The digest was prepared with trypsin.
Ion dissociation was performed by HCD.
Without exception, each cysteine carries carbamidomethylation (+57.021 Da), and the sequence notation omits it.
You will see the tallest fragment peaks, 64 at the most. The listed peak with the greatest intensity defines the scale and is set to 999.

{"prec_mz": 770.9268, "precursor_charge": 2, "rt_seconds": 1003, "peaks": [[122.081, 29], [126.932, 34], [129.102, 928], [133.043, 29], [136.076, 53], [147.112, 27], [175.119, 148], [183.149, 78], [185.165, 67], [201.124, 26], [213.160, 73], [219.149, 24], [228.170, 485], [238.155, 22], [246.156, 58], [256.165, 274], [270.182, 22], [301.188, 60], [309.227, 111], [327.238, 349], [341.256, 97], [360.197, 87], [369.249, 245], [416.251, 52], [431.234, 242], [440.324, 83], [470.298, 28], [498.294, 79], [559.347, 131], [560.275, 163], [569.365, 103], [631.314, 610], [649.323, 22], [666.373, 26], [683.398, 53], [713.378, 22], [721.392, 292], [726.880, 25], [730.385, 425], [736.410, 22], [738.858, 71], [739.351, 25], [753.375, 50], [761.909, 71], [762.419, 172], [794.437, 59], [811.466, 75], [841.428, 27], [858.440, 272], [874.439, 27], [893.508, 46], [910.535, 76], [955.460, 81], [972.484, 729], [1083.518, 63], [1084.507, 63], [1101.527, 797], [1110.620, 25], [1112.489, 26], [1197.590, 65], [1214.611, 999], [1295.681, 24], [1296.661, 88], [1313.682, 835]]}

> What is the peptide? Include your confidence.
VKVLENQVAEANAR (99%)

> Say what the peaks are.
y1 at 175.12, VL-CO internal at 185.17, VL internal at 213.16, b2 at 228.17, y2 at 246.16, b3-H2O at 309.23, b3 at 327.24, KVL internal at 341.26, y3 at 360.20, y4 at 431.23, b4 at 440.32, KVLE internal at 470.30, y5 at 560.28, b5 at 569.37, y6 at 631.31, b6-NH3 at 666.37, y13(2+) at 721.39, y7 at 730.39, prec-NH3(2+) at 762.42, b7-NH3 at 794.44, b7 at 811.47, y8 at 858.44, b8-NH3 at 893.51, b8 at 910.54, y9-NH3 at 955.46, y9 at 972.48, y10-H2O at 1083.52, y10-NH3 at 1084.51, y10 at 1101.53, b10 at 1110.62, y11-NH3 at 1197.59, y11 at 1214.61, b12 at 1295.68, y12-NH3 at 1296.66, y12 at 1313.68

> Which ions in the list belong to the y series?
y1, y2, y3, y4, y5, y6, y7, y8, y9, y10, y11, y12 and y13.

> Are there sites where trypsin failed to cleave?
1: after K2.